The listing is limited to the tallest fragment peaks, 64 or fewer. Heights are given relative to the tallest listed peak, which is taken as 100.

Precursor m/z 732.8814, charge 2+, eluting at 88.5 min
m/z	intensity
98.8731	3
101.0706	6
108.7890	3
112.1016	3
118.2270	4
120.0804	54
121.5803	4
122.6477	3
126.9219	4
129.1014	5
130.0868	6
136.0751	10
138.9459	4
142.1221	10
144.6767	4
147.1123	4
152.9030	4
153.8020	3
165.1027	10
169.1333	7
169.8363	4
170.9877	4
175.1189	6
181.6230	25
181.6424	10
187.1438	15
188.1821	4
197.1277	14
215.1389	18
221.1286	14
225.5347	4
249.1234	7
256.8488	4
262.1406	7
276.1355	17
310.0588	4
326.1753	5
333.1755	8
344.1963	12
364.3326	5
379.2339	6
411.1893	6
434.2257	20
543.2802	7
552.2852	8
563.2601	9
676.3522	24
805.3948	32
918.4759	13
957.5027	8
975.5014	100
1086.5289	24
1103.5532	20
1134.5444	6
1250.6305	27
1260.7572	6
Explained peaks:
- 147.1123: y1 +K
- 262.1406: y2 +D
- 333.1755: y3 +A
- 434.2257: y4 +T
- 563.2601: y5 +E
- 676.3522: y6 +L
- 805.3948: y7 +E
- 918.4759: y8 +I
- 975.5014: y9 +G
- 1103.5532: y10 +Q
- 552.2852: y10(2+)
- 1250.6305: y11 +F
- 215.1389: b2 +LT
- 129.1014: y1-H2O
- 130.0868: y1-NH3
- 957.5027: y9-H2O
- 1086.5289: y10-NH3
- 543.2802: y10-H2O(2+)
- 197.1277: b2-H2O
- 344.1963: b3-H2O
- 187.1438: a2
- 221.1286: internal TF-CO
- 249.1234: internal TF
- 276.1355: internal FQ
- 101.0706: immonium Q
- 120.0804: immonium F
Putative IDs:
#1 LTFQGIELETADK (almost certain, 99%)
Modified residues: none | Chemical formula: C65H105N15O23 | Backbone bonds with an ion: 11 of 12 | Measured neutral mass: 1463.748 Da | Order not fixed by the main ion series: L1-T2

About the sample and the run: Origin (species): Arabidopsis thaliana. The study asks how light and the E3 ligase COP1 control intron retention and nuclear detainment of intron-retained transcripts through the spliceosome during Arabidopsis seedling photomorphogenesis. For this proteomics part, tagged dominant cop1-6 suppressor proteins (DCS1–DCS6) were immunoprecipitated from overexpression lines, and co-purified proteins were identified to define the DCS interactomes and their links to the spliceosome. The sample: genotype: DCS1 overexpression (YFP tag); treatment: immunoprecipitation bait DCS1 (YFP tag). The proteins had been digested by trypsin. The instrument was Orbitrap Fusion, and the fragmentation method was HCD.